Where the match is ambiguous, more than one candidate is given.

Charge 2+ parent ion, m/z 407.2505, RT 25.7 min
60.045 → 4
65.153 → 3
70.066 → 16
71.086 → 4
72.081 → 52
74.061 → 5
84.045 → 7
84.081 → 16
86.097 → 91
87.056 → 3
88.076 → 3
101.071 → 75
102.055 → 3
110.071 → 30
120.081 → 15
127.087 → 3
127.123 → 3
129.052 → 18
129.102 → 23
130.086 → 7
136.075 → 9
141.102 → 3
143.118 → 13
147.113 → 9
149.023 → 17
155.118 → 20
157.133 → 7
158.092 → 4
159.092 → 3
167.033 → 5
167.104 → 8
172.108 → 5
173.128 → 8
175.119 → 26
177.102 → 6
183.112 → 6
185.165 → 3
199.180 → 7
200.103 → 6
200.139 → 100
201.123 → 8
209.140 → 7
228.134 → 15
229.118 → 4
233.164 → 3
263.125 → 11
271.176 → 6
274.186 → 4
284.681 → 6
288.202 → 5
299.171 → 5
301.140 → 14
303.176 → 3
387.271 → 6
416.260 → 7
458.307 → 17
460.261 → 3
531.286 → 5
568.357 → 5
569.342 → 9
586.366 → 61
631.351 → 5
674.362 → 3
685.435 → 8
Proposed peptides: {"(cam)-AVQAVLR": "80%"}
Neutral mass: 812.486 Da
Fragment annotation: {"immonium V": 72.081, "immonium Q-NH3": 84.045, "immonium L/I": 86.097, "a1": 101.071, "y1-NH3": 158.092, "internal-QA-CO": 172.108, "y1": 175.119, "internal-QA": 200.103, "a2": 200.139, "b2": 228.134, "y2-NH3": 271.176, "y2": 288.202, "internal-VQA": 299.171, "y3": 387.271, "y4": 458.307, "y5-NH3": 569.342, "y5": 586.366, "y6": 685.435}

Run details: Proteolysis was carried out with trypsin. The spectra were recorded with HCD fragmentation.